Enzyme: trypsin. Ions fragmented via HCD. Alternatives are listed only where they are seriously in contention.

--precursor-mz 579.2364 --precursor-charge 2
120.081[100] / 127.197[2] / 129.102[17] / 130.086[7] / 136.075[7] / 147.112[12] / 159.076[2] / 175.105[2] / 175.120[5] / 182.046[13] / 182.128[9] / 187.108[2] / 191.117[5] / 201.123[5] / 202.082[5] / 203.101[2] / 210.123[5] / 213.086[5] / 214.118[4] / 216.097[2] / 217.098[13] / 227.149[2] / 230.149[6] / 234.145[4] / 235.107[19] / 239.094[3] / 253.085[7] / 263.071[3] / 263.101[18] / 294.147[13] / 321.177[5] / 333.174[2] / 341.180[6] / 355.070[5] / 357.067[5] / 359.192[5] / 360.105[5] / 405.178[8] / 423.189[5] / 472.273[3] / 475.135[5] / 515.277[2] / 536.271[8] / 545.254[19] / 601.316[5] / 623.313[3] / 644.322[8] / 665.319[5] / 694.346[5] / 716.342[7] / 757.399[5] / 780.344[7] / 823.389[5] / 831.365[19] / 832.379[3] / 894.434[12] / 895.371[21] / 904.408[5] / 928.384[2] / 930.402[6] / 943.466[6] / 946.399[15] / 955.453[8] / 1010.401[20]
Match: FDDDEIEM(ox)K
Conf.: 99%
Runners-up: none in contention
Mods: oxidation on M8
Chemical formula: C48H72N10O21S
Mass error: -1.0 ppm
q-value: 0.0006
Residues whose order the peaks leave open: none
Fragment assignments:
120.081: imm(F)
129.102: y1-18
130.086: y1-17
147.112: y1
230.149: y2-64
235.107: a2
263.101: b2
294.147: y2
359.192: y3-64
360.105: DDE internal
405.178: y3-18
423.189: y3
472.273: y4-64
536.271: y4
601.316: y5-64
665.319: y5
716.342: y6-64
780.344: y6
831.365: y7-64
895.371: y7
946.399: y8-64
1010.401: y8